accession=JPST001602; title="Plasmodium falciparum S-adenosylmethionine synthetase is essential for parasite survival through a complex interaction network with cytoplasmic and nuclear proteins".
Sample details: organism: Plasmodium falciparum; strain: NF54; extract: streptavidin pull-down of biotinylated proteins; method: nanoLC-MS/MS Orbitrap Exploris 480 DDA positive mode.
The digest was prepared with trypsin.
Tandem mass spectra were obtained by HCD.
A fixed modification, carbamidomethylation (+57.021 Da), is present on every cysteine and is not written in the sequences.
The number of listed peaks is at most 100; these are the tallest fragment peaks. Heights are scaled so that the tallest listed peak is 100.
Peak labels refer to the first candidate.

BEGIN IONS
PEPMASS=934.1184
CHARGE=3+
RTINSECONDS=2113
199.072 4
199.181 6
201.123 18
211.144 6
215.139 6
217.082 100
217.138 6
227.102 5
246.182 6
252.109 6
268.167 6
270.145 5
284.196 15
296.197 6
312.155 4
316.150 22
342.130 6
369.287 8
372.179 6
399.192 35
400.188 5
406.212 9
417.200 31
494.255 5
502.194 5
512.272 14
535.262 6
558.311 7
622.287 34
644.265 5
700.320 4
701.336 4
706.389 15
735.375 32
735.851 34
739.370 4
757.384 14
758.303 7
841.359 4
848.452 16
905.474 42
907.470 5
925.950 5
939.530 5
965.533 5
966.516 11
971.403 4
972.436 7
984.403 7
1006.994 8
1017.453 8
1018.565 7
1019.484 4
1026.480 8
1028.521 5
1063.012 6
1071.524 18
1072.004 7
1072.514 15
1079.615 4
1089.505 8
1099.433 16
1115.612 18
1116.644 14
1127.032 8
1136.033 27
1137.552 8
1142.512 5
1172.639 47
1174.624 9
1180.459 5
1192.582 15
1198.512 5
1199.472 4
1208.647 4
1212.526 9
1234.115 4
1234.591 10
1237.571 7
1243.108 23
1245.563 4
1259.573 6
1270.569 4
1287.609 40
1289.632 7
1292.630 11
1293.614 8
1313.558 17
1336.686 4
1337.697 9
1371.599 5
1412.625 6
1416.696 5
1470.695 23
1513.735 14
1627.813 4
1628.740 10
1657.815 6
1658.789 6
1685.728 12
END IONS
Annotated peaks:
m/z 199.072: b2-H2O
m/z 201.123: int VT
m/z 211.144: int PL
m/z 215.139: int TI
m/z 217.082: b2
m/z 227.102: int PE
m/z 246.182: y2
m/z 268.167: int GPL
m/z 284.196: int LGL
m/z 316.150: b3
m/z 342.130: int PED
m/z 372.179: int IEE
m/z 399.192: b4-H2O
m/z 406.212: y3
m/z 417.200: b4
m/z 512.272: b5-H2O
m/z 535.262: y4
m/z 558.311: y10++
m/z 622.287: y5
m/z 735.375: y6
m/z 757.384: y14++
m/z 848.452: y7
m/z 905.474: y8
m/z 1006.994: y18++
m/z 1018.565: y9
m/z 1063.012: y19-NH3++
m/z 1071.524: y19++
m/z 1115.612: y10
m/z 1127.032: y20-H2O++
m/z 1136.033: y20++
m/z 1172.639: y11
m/z 1192.582: y21++
m/z 1234.115: y22-H2O++
m/z 1234.591: y22-NH3++
m/z 1243.108: y22++
m/z 1270.569: b11-NH3
m/z 1292.630: y23++
m/z 1416.696: y13
m/z 1513.735: y14
m/z 1627.813: y15
m/z 1685.728: b15
ID: SEVTIEENRDNPEDGPLGLLSECVK
Confidence in the match: very strong
Modified residues: only the fixed ones | Mass error: +3.6 ppm | Backbone bonds with an ion: 19 of 24 | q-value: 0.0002 | Order not fixed by the main ion series: S1-E2, N8-D10, E13-D14, V24-K25